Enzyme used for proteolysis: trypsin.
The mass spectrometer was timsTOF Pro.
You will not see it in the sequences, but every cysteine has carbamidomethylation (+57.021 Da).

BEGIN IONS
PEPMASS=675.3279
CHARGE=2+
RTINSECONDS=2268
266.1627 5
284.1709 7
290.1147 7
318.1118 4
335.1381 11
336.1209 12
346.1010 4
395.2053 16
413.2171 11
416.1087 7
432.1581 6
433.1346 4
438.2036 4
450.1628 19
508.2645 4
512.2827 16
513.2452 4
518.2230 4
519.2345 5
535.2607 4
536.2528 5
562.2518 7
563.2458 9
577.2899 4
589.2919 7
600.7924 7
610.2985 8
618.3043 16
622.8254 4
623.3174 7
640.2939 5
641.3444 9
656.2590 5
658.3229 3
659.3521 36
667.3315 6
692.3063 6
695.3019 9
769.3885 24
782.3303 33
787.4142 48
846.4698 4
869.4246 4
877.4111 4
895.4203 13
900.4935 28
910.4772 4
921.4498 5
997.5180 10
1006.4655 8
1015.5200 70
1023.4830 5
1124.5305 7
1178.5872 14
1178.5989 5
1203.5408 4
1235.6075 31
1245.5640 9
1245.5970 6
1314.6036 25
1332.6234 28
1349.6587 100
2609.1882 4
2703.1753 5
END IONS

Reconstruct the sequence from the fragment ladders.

Precursor (2+) at m/z 675.3279: neutral mass 1348.641 Da.

y-ion ladder, read starting at the C-terminus, from H2O plus a proton (19.018):
y2 284.1709: +265.1531 = possibly H + K
y3 413.2171: +129.0462 = E
y4 512.2827: +99.0656 = V
y5 659.3521: +147.0694 = F
y6 787.4142: +128.0621 = Q
y7 900.4935: +113.0793 = L/I
y8 1015.5200: +115.0265 = D
y9 1178.5872: +163.0672 = Y
y10 1235.6075: +57.0203 = G
Step from the final y ion to the whole peptide (MH+): 114.04 = N

b-ion series, N-terminus onward, starting at 1.007 (a proton):
b 335.1381: +334.1308 = residues left unassigned
b 450.1628: +115.0247 = D
b 563.2458: +113.0830 = L/I
b 1203.5408: +640.2950 = residues left unassigned
Gap from the last b ion to MH+ - H2O: 128.10 = K

Joining the ladders at b 1203.5408 and y 284.1709: 137.06 = H

matched_peptide = NGYDLQFVEHK; calculated_mass = 1348.641 Da. The masses do not tell L from I, so that choice is not read from the ladders.

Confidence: very strong, 99%
What each peak is: 266.1627 y2-H2O+ | 284.1709 y2+ | 318.1118 b3-NH3+ | 335.1381 b3+ | 336.1209 int(GYD) | 395.2053 y3-H2O+ | 413.2171 y3+ | 433.1346 b4-NH3+ | 450.1628 b4+ | 508.2645 y8++ | 512.2827 y4+ | 513.2452 int(FVEH) | 563.2458 b5+ | 618.3043 y10++ | 641.3444 y5-H2O+ | 659.3521 y5+ | 787.4142 y6+ | 900.4935 y7+ | 997.5180 y8-H2O+ | 1015.5200 y8+ | 1178.5872 y9+ | 1203.5408 b10+ | 1235.6075 y10+ | 1349.6587 prec+